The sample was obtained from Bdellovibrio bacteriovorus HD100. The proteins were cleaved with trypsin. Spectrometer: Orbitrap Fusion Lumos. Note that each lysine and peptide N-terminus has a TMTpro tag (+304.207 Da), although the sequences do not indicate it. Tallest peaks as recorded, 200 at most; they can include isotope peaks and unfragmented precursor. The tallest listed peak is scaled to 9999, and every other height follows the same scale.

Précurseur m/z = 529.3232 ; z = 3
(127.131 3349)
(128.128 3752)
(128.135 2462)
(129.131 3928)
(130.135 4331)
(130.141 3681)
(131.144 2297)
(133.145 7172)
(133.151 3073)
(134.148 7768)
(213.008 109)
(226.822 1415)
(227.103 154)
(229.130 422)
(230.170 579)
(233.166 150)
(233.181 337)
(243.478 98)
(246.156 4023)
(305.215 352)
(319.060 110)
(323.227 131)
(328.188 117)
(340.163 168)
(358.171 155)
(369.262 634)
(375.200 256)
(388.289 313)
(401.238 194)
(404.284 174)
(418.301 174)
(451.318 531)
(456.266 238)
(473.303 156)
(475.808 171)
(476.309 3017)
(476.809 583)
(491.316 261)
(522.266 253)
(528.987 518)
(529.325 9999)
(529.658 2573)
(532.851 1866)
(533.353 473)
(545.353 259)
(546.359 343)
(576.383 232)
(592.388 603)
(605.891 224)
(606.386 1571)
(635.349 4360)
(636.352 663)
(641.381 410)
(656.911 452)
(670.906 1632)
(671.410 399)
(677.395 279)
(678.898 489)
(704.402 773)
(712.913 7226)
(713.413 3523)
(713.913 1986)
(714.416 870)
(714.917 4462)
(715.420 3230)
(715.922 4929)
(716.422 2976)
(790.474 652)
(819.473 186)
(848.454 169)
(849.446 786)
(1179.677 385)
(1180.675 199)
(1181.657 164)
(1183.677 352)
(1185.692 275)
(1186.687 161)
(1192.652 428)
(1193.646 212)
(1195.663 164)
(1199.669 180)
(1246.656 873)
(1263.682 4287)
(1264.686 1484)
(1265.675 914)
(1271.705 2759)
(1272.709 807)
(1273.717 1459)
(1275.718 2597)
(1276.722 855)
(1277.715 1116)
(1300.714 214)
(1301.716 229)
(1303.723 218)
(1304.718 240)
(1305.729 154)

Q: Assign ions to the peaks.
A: 127.13 tag reporter, 128.13 tag reporter, 128.14 tag reporter, 129.13 tag reporter, 130.14 tag reporter, 130.14 tag reporter, 131.14 tag reporter, 133.15 tag reporter, 133.15 tag reporter, 134.15 tag reporter, 229.13 y2-NH3, 246.16 y2, 305.22 cleaved tag, 328.19 VDL internal, 358.17 y3-NH3, 369.26 b1 2+, 375.20 y3, 476.31 b3 2+, 476.81 b3 2+ isotope, 522.27 y4, 529.33 parent 3+, 529.66 parent 3+ isotope, 532.85 b4 2+, 533.35 b4 2+ isotope, 606.39 b5 2+, 635.35 y5, 636.35 y5 isotope, 670.91 b6 2+, 671.41 b6 2+ isotope, 849.45 y7

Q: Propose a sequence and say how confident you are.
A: KVDLFEAR (99%)

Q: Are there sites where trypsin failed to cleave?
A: The count is 1, after K1.

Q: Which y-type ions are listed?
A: y2, y3, y4, y5 and y7.

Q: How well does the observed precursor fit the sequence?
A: With a calculated m/z of 529.3234, the error comes to -0.4 ppm.